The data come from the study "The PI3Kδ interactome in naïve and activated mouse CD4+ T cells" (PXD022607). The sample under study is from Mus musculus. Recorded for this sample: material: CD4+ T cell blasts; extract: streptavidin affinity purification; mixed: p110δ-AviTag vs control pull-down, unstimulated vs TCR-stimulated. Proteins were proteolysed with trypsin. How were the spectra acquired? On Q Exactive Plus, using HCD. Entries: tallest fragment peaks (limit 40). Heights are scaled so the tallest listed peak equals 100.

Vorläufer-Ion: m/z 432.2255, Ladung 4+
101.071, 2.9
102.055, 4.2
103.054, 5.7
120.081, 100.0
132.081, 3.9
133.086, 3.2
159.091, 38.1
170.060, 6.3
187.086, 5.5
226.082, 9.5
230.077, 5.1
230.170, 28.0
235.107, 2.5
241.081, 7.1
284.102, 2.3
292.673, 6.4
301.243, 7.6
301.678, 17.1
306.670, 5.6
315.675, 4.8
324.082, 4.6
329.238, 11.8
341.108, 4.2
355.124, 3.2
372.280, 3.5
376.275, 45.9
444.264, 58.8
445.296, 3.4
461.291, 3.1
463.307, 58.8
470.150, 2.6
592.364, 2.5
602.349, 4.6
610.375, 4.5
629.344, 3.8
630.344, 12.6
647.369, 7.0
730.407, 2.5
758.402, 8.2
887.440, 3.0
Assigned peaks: F immonium = 120.081 | b2 = 444.264 | y2 = 463.307 | y1 = 376.275 | W immonium = 159.091 | whole tag = 230.170 | b3 = 630.344 | b1 = 329.238 | b4 = 758.402 | a1 = 301.243 | int. ND = 230.077 | a3 = 602.349 | y3 = 610.375 | E immonium = 102.055 | y2-H2O = 445.296 | b5 = 887.440 | Q immonium = 101.071 | a4 = 730.407 | y3-H2O = 592.364 | int. FS = 235.107
Top candidate: [TMT6plex]-VDWQENDFSK[TMT6plex] (confident)
Monoisotopic mass: 1724.8775 Da
Precursor mass error: -2.7 ppm
Intensity explained: 79%
Organism: Mus musculus
Observed mass: 1724.873 Da
Residues the ladder does not order: N6-D7